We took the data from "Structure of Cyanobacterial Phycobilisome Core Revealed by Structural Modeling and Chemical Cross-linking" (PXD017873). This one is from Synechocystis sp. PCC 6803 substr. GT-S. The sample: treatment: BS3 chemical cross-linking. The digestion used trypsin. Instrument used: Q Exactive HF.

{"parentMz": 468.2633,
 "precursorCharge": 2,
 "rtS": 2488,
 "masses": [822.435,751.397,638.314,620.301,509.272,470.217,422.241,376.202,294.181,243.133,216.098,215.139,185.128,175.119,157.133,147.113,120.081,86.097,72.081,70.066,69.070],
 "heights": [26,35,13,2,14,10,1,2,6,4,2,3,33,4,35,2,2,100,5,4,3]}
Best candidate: IALESQFK (0.99)
Modifications: none
Calculated mass: 934.5124 Da
Precursor error: -0.4 ppm
Backbone bonds with an ion: 7 of 7
Protein match: Photosystem I-associated linker protein CpcL (cpcL, P74625)
Precursor neutral mass: 934.512 Da
Cleavage: one end was not made by the enzyme
Stretches of unproven order: none
Fragment assignments: imm(L/I) at 86.097, imm(F) at 120.081, y1 at 147.113, a2 at 157.133, b2 at 185.128, internal-LE-CO at 215.139, internal-SQ at 216.098, internal-LE at 243.133, y2 at 294.181, y6++ at 376.202, y3 at 422.241, y4 at 509.272, y5-H2O at 620.301, y5 at 638.314, y6 at 751.397, y7 at 822.435